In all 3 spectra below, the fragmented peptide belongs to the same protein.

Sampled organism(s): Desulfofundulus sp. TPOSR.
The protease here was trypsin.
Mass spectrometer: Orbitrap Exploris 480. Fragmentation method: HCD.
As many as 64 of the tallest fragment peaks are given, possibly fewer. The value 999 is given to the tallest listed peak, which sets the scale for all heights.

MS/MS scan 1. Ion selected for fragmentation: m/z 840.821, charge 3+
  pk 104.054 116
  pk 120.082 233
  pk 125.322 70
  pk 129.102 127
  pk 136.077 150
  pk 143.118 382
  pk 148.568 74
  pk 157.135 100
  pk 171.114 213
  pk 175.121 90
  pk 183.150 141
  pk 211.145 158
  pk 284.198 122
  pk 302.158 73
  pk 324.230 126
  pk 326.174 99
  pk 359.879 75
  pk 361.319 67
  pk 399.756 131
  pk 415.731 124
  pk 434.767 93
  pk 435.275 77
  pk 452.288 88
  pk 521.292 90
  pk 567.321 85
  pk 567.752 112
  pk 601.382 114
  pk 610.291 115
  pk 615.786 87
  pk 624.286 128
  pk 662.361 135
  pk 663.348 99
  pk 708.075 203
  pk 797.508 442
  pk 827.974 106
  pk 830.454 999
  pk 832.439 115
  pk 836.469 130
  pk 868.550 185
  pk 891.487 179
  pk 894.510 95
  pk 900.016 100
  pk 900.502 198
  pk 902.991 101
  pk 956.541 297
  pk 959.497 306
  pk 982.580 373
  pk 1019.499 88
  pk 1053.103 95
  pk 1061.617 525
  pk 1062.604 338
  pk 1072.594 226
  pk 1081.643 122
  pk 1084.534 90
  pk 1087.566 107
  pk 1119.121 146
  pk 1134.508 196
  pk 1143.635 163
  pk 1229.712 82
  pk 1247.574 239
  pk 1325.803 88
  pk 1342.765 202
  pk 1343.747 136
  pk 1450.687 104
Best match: GLLDPILQQTVNFVNAPVLAKNR
Confidence: 99%
Peak assignments: 120.082 immonium F, 143.118 a2+, 171.114 b2+, 175.121 y1+, 284.198 b3+, 324.230 PIL internal, 326.174 LDP internal, 434.767 y8++, 452.288 PILQ internal, 601.382 y5+, 797.508 y7+, 868.550 y8+, 891.487 y16-NH3++, 900.016 y16++, 956.541 y17++, 982.580 y9+, 1053.103 y19-NH3++, 1061.617 y19++, 1062.604 b10-NH3+, 1081.643 y10+, 1119.121 y20++, 1342.765 y12+
Likely interfering peptide: GGTEVHFGEYGLMALEPAWITSR (3+, m/z 841.08): 662.361 y5+, 830.454 y7+, 959.497 y8+, 1247.574 b12+

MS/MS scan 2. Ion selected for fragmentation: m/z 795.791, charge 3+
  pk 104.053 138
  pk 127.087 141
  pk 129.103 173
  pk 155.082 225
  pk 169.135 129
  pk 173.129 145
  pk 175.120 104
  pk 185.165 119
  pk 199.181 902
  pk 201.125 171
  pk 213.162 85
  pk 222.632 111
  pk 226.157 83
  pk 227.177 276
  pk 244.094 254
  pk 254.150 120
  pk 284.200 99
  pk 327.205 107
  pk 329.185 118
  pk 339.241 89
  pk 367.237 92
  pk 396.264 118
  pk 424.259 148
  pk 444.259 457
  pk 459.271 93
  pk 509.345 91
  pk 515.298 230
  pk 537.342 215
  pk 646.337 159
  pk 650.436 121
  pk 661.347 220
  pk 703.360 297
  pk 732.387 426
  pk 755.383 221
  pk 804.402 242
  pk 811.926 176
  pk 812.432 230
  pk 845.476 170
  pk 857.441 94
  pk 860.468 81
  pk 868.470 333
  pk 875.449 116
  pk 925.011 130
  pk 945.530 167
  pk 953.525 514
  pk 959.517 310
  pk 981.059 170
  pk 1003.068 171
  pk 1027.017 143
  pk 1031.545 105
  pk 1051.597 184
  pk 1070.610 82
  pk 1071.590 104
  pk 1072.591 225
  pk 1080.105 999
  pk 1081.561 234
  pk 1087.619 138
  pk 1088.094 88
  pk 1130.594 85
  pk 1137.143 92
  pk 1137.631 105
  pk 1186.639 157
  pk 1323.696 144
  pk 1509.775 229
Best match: IIGPVGLLIGEHNINIAAMQVGR
Confidence: 99%
Peak assignments: 104.053 immonium M, 127.087 GP-CO internal, 155.082 GP internal, 175.120 y1+, 199.181 a2+, 227.177 b2+, 254.150 GPV internal, 284.200 b3+, 367.237 IGPV internal, 459.271 y4+, 509.345 a6+, 537.342 b6+, 650.436 b7+, 661.347 y6+, 732.387 y7+, 755.383 y14++, 811.926 y15++, 812.432 y15++ isotope, 845.476 y8+, 868.470 y16++, 925.011 y17++, 953.525 y18++, 959.517 y9+, 1003.068 y19++, 1051.597 y20++, 1071.590 y21-NH3++, 1072.591 y10+, 1080.105 y21++, 1186.639 y11+, 1323.696 y12+, 1509.775 y14+

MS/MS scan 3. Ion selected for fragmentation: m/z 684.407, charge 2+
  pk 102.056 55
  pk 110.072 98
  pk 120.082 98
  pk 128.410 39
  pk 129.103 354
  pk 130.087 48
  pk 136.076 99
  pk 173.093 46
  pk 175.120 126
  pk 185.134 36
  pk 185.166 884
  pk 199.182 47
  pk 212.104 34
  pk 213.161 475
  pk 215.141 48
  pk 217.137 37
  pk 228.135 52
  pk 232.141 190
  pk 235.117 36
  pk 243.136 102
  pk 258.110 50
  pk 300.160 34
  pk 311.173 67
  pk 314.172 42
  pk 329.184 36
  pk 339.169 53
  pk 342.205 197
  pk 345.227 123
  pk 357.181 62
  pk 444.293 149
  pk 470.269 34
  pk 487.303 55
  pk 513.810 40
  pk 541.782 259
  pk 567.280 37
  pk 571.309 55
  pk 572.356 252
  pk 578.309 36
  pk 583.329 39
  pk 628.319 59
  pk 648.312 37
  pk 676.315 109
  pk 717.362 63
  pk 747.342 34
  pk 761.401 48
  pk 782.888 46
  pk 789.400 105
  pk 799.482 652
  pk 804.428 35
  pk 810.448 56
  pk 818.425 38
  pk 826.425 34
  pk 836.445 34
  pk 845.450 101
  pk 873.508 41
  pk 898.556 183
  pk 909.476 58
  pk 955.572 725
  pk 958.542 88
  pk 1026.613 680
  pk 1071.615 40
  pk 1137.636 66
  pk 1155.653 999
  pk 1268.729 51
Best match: VIEAGVNLQVIGR
Confidence: 99%
Peak assignments: 102.056 immonium E, 175.120 y1+, 185.166 a2+, 213.161 b2+, 215.141 IE-CO internal, 228.135 NL internal, 232.141 y2+, 243.136 IE internal, 258.110 EAG internal, 314.172 IEA internal, 342.205 b3+, 345.227 y3+, 357.181 EAGV internal, 444.293 y4+, 470.269 b5+, 513.810 y10++, 572.356 y5+, 799.482 y7+, 898.556 y8+, 955.572 y9+, 1026.613 y10+, 1137.636 y11-H2O+, 1155.653 y11+, 1268.729 y12+

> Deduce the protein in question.
D-3-phosphoglycerate dehydrogenase (SAMN02745219_03140, A0A1M6LFM6, Desulfofundulus thermosubterraneus).

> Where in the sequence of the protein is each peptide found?
VIEAGVNLQVIGR (59-71), GLLDPILQQTVNFVNAPVLAKNR (373-395), IIGPVGLLIGEHNINIAAMQVGR (466-488).

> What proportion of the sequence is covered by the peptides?
59 out of 527 residues (11%).